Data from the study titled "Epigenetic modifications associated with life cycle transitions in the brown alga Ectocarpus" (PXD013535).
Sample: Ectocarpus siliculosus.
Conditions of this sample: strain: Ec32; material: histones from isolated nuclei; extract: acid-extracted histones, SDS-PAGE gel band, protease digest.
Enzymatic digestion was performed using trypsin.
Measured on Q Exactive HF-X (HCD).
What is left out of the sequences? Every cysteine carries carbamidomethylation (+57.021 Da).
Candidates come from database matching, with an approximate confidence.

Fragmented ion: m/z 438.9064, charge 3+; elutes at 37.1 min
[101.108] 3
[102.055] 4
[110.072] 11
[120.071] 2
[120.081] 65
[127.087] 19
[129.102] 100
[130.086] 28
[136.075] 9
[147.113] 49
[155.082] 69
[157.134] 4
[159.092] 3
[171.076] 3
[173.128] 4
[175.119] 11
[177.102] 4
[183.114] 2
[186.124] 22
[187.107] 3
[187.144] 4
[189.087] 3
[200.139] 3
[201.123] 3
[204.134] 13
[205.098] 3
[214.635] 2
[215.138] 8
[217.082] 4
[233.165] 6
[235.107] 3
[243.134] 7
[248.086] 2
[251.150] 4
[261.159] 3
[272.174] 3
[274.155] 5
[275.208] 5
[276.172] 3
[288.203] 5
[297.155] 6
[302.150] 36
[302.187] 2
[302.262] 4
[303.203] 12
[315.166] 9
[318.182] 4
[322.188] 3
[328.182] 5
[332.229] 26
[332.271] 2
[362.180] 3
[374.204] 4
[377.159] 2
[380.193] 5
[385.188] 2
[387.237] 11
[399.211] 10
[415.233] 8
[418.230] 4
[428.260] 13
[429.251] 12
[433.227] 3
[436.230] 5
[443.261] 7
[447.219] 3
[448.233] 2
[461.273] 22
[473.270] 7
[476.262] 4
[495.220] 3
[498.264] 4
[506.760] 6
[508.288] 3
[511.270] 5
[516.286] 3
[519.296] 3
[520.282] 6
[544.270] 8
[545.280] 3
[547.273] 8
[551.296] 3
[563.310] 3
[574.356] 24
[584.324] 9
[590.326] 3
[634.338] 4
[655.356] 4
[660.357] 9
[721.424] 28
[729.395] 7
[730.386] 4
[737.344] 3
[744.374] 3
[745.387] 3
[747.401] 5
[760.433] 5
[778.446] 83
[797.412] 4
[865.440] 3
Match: FKEIHIEDVGK
Estimated probability: 99%
Modifications: none | Elemental formula: C60H95N15O18 | Monoisotopic mass: 1313.6980 Da | Explained intensity: 39% | Bonds covered: 9 of 10 | Taxon: Ectocarpus siliculosus | Order not shown by the fragments: E3-I4
Fragment annotation:
mz,ion
129.102,y(1)-H2O
120.081,imm F
147.113,y(1)
130.086,y(1)-NH3
186.124,y(2)-H2O
204.134,y(2)
303.203,y(3)
110.072,imm H
399.211,y(7) 2+
584.324,y(10) 2+
660.357,y(6)
547.273,y(5)
506.760,b(8) 2+
380.193,int(EIH)
511.270,y(9)-H2O 2+
328.182,b(5) 2+
797.412,y(7)
655.356,b(5)
418.230,y(4)
102.055,imm E
187.107,y(2)-NH3
433.227,precursor-NH3 3+
495.220,int(HIED)
276.172,b(2)
508.288,int(KEIH)
362.180,int(EIH-H2O)
101.108,imm K